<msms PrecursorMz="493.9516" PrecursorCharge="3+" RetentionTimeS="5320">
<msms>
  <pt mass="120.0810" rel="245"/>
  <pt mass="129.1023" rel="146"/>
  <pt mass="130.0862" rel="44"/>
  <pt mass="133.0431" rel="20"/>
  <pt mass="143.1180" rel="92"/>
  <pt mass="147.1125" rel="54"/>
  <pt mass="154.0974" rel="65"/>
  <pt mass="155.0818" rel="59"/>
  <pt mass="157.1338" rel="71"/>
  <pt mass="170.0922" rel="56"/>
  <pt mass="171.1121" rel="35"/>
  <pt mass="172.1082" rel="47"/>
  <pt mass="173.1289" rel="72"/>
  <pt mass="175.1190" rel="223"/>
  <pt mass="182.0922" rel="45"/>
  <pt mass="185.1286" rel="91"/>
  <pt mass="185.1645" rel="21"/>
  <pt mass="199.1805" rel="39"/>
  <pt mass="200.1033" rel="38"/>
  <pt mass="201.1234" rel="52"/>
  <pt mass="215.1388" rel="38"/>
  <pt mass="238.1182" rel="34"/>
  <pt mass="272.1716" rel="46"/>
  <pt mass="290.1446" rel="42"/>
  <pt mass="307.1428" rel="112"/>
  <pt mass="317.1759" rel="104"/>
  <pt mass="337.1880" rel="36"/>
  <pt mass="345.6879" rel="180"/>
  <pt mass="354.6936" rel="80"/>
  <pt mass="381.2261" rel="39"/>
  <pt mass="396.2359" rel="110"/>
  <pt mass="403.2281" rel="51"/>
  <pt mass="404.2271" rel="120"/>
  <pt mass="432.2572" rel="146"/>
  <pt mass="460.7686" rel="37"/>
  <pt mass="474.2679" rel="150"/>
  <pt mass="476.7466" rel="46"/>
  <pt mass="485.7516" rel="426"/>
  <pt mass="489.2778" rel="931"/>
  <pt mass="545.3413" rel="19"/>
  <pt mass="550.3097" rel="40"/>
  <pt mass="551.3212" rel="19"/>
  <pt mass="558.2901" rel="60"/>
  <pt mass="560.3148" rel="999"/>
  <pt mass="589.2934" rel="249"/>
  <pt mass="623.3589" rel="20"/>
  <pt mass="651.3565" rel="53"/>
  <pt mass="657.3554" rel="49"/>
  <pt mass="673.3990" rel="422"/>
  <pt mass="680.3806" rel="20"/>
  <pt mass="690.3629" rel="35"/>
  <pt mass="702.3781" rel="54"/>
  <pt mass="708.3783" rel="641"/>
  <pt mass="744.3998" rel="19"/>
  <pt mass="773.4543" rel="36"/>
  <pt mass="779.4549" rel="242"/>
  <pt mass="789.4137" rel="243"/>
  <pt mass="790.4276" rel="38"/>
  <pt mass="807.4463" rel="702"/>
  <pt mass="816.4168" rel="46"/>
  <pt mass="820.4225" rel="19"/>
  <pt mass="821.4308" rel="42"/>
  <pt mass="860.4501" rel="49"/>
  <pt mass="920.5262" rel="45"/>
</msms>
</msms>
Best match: RPAAPGTGVIAGGSIR
Conf.: almost certain, 99%
Competing matches: -
Precursor error: +0.8 ppm
Bond coverage: 9 of 15
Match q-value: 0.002
Residues the ladder does not order: R1-A4, P5-G6, G13-I15
Interpreted peaks: 154.10 -> b3-H2O²⁺ | 155.08 -> PG internal | 157.13 -> IA-CO internal | 173.13 -> SI-CO internal | 175.12 -> y1 | 185.13 -> IA internal | 201.12 -> SI internal | 317.18 -> b7-H2O²⁺ | 337.19 -> PAAP internal | 345.69 -> b8-H2O²⁺ | 354.69 -> b8²⁺ | 396.24 -> b4 | 404.23 -> b9²⁺ | 432.26 -> y4 | 460.77 -> b10²⁺ | 489.28 -> y5 | 550.31 -> b6 | 560.31 -> y6 | 623.36 -> a7 | 651.36 -> b7 | 673.40 -> y7 | 680.38 -> a8 | 690.36 -> b8-H2O | 708.38 -> b8 | 779.45 -> a9 | 790.43 -> b9-NH3 | 807.45 -> b9 | 920.53 -> b10

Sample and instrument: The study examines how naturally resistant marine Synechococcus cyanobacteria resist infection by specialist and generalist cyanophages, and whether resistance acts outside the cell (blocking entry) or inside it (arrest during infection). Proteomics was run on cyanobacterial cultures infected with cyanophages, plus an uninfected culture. The sample: organism: Synechococcus; treatment: cyanophage infection. Proteolytic enzyme: trypsin. For these measurements the instrument was Q Exactive and fragmentation was done by HCD.